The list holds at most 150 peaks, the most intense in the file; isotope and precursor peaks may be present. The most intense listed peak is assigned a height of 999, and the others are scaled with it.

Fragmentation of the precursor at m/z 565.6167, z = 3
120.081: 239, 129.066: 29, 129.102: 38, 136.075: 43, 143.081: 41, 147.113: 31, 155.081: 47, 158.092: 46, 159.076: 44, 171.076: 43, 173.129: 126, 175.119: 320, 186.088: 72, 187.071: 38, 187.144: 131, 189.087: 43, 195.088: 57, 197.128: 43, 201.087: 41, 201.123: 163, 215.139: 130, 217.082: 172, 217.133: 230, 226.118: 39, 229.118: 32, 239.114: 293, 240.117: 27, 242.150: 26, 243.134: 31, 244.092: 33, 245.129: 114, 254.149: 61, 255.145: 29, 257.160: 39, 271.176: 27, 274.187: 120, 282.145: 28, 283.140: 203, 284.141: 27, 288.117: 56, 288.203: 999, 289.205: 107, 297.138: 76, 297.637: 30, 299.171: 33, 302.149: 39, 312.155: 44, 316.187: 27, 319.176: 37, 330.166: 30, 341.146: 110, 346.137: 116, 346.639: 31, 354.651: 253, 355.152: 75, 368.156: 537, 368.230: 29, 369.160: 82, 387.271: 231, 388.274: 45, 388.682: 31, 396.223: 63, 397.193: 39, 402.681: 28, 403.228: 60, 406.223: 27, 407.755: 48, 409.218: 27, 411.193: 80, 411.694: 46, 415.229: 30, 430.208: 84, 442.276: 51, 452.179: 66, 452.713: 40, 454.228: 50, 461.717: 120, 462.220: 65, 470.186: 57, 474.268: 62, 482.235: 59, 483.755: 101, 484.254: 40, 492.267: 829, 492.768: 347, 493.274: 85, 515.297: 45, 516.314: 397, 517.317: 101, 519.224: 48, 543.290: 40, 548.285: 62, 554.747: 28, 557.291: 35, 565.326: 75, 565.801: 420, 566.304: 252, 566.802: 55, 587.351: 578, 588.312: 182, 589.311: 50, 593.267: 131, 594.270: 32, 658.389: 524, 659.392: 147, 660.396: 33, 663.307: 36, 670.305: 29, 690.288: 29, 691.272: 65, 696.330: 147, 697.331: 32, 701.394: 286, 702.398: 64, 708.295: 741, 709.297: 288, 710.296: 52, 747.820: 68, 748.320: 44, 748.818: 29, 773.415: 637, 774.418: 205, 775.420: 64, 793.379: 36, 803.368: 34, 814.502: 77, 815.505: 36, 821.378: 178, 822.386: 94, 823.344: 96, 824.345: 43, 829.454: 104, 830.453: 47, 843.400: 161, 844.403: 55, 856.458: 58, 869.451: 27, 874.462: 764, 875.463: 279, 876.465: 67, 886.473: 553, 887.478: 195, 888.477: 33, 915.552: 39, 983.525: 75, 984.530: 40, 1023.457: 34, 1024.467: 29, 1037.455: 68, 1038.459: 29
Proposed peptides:
1) THEPQDITDAAELVR [confident]
Modified residues: none | Monoisotopic mass: 1693.8271 Da | Error: +0.7 ppm | Intensity explained: 54% | Bonds covered: 12 of 14 | Precursor neutral mass: 1693.828 Da
Peak identities: AA internal = 143.081 | y1-NH3 = 158.092 | DA-CO internal = 159.076 | y1 = 175.119 | DA internal = 187.071 | IT-CO internal = 187.144 | TD-CO internal = 189.087 | IT-H2O internal = 197.128 | AE internal = 201.087 | DI-CO internal = 201.123 | IT internal = 215.139 | TD internal = 217.082 | PQ internal = 226.118 | DI internal = 229.118 | b2 = 239.114 | b2 isotope = 240.117 | EL internal = 243.134 | QD internal = 244.092 | y2-NH3 = 257.160 | y2 = 274.187 | TDA internal = 288.117 | b5++ = 297.138 | b5++ isotope = 297.637 | DIT-H2O internal = 312.155 | DIT internal = 330.166 | PQD internal = 341.146 | b6-NH3++ = 346.137 | b6-NH3++ isotope = 346.639 | b6++ = 354.651 | b6++ isotope = 355.152 | b3 = 368.156 | b3 isotope = 369.160 | y3 = 387.271 | y3 isotope = 388.274 | b7-NH3++ = 402.681 | b7++ = 411.193 | b7++ isotope = 411.694 | b8-H2O++ = 452.713 | PQDI internal = 454.228 | b8++ = 461.717 | b8++ isotope = 462.220 | EPQD internal = 470.186 | y4 = 516.314 | y4 isotope = 517.317 | b10++ = 554.747 | y5 = 587.351 | b5 = 593.267 | b5 isotope = 594.270 | y6 = 658.389 | y6 isotope = 659.392 | y6 2nd isotope = 660.396 | PQDITD internal = 670.305 | b6-H2O = 690.288 | b6-NH3 = 691.272 | b6 = 708.295 | b6 isotope = 709.297 | b6 2nd isotope = 710.296 | y7 = 773.415 | y7 isotope = 774.418 | y7 2nd isotope = 775.420 | a7 = 793.379 | b7-H2O = 803.368 | b7 = 821.378 | b7 isotope = 822.386 | y8-H2O = 856.458 | y8 = 874.462 | y8 isotope = 875.463 | y8 2nd isotope = 876.465 | b9 = 1037.455 | b9 isotope = 1038.459
Another precursor seems to contribute: FPGQLNADLR, charge 2, m/z 565.80; its peaks: b2 = 245.129 | y2 = 288.203 | b3 = 302.149 | y3 = 403.228 | b4 = 430.208 | y4 = 474.268 | b5 = 543.290 | y5 = 588.312 | y6 = 701.394 | y7 = 829.454 | b8 = 843.400 | y8 = 886.473 | y9 = 983.525

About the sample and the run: Organism: Giardia lamblia ATCC 50803. The sample: material: trophozoite cells; medium: TYI-S-33; strain: WB-C6; genotype: parental, metronidazole sensitive. The peptides come from proteins digested with trypsin. Fragmentation by HCD; spectra measured on Q Exactive Plus.